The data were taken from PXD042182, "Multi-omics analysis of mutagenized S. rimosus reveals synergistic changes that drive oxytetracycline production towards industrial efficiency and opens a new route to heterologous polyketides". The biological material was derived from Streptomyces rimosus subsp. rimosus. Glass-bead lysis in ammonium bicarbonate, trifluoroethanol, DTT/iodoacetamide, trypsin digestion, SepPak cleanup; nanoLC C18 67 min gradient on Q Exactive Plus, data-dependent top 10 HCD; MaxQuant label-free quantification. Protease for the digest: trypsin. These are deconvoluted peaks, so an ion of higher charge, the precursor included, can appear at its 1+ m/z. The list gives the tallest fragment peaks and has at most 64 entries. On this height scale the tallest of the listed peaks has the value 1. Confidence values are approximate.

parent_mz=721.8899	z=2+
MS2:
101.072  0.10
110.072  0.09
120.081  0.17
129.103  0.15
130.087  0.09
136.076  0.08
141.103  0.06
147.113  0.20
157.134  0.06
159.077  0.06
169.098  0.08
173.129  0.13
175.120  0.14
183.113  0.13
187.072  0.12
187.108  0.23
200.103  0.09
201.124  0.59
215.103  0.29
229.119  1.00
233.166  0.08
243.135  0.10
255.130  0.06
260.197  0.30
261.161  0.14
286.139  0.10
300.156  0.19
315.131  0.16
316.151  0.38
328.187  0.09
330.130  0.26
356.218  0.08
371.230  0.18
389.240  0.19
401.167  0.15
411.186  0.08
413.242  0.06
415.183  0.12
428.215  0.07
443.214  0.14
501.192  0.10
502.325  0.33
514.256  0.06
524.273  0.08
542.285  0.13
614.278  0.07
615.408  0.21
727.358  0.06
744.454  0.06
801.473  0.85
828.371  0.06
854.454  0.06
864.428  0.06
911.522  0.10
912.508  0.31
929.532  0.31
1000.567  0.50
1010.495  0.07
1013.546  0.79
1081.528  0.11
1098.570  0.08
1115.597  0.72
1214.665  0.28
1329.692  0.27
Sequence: IDVDAQGEILELK (0.99)
Chemical formula: C63H107N15O23
Monoisotopic mass: 1441.7664 Da
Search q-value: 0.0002
Assigned peaks:
147.113 → y1
260.197 → y2
389.240 → y3
502.325 → y4
615.408 → y5
744.454 → y6
801.473 → y7
929.532 → y8
1000.567 → y9
1115.597 → y10
1214.665 → y11
1329.692 → y12
229.119 → b2
328.187 → b3
443.214 → b4
514.256 → b5
828.371 → b8
129.103 → y1-18
130.087 → y1-17
371.230 → y3-18
911.522 → y8-18
912.508 → y8-17
1098.570 → y10-17
201.124 → a2
159.077 → int(DA-28)
187.072 → int(DA)
187.108 → int(DV-28)
200.103 → int(AQ)
215.103 → int(DV)
243.135 → int(EI)
286.139 → int(VDA)
300.156 → int(GEI)
315.131 → int(DAQ)
330.130 → int(DVD)
356.218 → int(EIL)
401.167 → int(DVDA)
413.242 → int(GEIL)
428.215 → int(QGEI)
101.072 → Imm-Q